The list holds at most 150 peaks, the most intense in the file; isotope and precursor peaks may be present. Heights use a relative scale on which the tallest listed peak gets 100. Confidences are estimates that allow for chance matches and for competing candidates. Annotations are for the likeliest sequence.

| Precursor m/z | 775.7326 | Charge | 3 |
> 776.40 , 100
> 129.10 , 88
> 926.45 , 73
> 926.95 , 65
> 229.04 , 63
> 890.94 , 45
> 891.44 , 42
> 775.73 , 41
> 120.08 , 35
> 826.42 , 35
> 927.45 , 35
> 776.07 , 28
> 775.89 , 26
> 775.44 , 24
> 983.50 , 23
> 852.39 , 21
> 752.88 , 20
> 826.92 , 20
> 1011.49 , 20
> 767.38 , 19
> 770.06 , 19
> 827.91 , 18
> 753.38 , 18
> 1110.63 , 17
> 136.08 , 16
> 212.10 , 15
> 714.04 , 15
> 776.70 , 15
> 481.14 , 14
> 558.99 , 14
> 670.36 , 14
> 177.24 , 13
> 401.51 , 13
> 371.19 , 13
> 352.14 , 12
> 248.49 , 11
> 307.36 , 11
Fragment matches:
  120.08 imm. F
  371.19 int. EALG
  752.88 b14 2+
  753.38 b14 2+ isotope
  770.06 prec-NH3 3+
  826.42 b15 2+
  826.92 b15 2+ isotope
  890.94 b16 2+
  891.44 b16 2+ isotope
  926.45 b17 2+
  926.95 b17 2+ isotope
  927.45 b17 2+ 2nd isotope
  1011.49 b19 2+
What it could be:
  KHINDSAPEVRDAAFEALGTAL (confidence 60%)

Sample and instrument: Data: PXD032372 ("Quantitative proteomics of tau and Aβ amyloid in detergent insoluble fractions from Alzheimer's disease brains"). The sample analysed here came from Homo sapiens. The sample: material: frontal cortex; clinical group: Alzheimer's disease. Proteins were digested with Lys-N. Instrument: Orbitrap Eclipse (fragmentation by HCD).